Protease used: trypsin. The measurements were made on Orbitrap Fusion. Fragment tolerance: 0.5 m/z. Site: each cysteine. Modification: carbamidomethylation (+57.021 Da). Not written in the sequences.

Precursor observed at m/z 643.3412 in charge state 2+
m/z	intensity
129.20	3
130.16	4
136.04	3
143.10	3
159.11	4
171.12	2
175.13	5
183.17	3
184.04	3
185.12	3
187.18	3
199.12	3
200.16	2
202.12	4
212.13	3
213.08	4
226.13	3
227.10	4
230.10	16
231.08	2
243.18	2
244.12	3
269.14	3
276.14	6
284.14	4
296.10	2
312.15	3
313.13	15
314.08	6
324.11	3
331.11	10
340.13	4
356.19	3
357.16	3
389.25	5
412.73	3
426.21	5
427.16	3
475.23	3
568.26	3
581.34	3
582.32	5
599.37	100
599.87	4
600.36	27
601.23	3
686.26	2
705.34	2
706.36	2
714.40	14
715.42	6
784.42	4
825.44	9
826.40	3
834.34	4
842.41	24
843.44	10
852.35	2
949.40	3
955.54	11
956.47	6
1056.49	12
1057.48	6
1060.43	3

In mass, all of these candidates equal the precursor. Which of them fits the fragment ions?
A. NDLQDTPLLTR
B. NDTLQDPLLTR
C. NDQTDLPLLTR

Answer B: NDTLQDPLLTR.

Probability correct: 0.99
Fragment assignments:
175.13  y1
276.14  y2
389.25  y3
599.37  y5
714.40  y6
842.41  y7
955.54  y8
1056.49  y9
230.10  b2
331.11  b3
784.42  b7
581.34  y5-H2O
582.32  y5-NH3
825.44  y7-NH3
212.13  b2-H2O
213.08  b2-NH3
313.13  b3-H2O
426.21  b4-H2O
202.12  a2
715.42  y6 isotope
826.40  y7-NH3 isotope
843.44  y7 isotope
956.47  y8 isotope
1057.48  y9 isotope